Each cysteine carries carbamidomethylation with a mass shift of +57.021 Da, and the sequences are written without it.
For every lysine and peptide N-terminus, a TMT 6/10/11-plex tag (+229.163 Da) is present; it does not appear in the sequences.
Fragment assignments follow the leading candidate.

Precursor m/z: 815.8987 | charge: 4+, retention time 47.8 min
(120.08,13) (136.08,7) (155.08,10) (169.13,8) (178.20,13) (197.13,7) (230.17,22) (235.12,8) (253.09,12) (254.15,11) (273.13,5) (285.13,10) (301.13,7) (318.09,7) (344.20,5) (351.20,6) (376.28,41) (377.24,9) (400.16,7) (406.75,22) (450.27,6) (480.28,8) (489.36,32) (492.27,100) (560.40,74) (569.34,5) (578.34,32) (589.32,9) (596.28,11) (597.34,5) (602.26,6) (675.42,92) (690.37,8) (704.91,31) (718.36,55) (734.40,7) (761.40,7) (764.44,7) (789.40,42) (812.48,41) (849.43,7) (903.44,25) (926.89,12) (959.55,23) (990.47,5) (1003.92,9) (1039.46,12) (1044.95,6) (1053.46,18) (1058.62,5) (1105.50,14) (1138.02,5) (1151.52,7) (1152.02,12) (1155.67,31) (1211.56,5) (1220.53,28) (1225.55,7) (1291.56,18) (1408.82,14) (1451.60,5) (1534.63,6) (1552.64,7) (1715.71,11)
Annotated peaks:
ion	m/z
y1 +K	376.28
y2 +L	489.36
y3 +A	560.40
y4 +D	675.42
y5 +H	812.48
y5++	406.75
y6 +F	959.55
y6++	480.28
y7 +V	1058.62
y8 +P	1155.67
y8++	578.34
y11 +PGV	1408.82
y11++	704.91
b1 +F	377.24
b2 +D	492.27
b3 +P	589.32
b4 +E	718.36
b5 +A	789.40
b6 +N	903.44
b7 +S	990.47
b8 +D	1105.50
b9 +D	1220.53
b10 +A	1291.56
b11 +C	1451.60
b12 +T	1552.64
b13 +Y	1715.71
b14++ +H	926.89
b16++ +PG	1003.92
b17++ +V	1053.46
b19++ +PV	1151.52
y12-H2O++	764.44
b12-H2O	1534.63
b17-NH3++	1044.95
a4	690.37
a5	761.40
int PG	155.08
int VP-CO	169.13
int VP	197.13
int HP	235.12
int HD	253.09
int PGV	254.15
int YH-CO	273.13
int FH	285.13
int YH	301.13
int SDD	318.09
int PVF	344.20
int PGVP	351.20
int FHD	400.16
int PGVPV	450.27
int PVFHD	596.28
int PGVPVF	597.34
imm F	120.08
imm Y	136.08
tag ion	230.17
b19++ isotope	1152.02
Putative peptide: FDPEANSDDACTYHPGVPVFHDALK (confidence 0.99)
Elemental formula: C140[13C]8H216N34[15N]2O45S
Precursor mass error: +0.2 ppm
Explained intensity: 94%
Backbone bonds with an ion: 23 of 24
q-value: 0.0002
Measured neutral mass: 3259.566 Da
Residues whose order the peaks leave open: P15-G16

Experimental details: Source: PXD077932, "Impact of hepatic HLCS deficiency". The sample was obtained from Mus musculus. Experimental condition: run type: fraction series; material: liver; genotype: Hlcs floxed; time: 24 h fasted; tmt mix: eGFP-injected control and iCre-injected Hlcs liver knockout; fraction: 1. Protease: trypsin. The measurements used Orbitrap Fusion Lumos as the mass spectrometer and HCD for fragmentation.